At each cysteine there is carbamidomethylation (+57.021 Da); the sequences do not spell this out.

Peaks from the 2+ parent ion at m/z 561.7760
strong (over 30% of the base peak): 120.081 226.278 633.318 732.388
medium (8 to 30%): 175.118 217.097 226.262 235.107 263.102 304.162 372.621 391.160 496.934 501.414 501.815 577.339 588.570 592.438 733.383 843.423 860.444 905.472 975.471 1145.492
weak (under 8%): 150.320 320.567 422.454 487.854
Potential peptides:
1) FN[Deamidated]QVSLEER (0.99)
Modified residues: deamidation on N2; Molecular formula: C48H75N13O18; Theoretical neutral mass: 1121.5353 Da; Precursor error: +1.9 ppm; Bonds covered: 6 of 8; Species: Chlamydomonas reinhardtii; Observed mass: 1121.537 Da
Fragment ions:
immonium F: 120.081
y1+: 175.118
a2+: 235.107
b2+: 263.102
y2+: 304.162
b3+: 391.160
y5+: 633.318
y6+: 732.388
y7-NH3+: 843.423
y7+: 860.444
y8+: 975.471

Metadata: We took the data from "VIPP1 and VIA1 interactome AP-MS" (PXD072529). Species in the dataset: Synechocystis sp. PCC 6803 and Chlamydomonas reinhardtii. Recorded for this sample: extract: co-immunoprecipitation eluate, in-gel trypsin digest. Protein digestion was performed with trypsin. These are HCD spectra.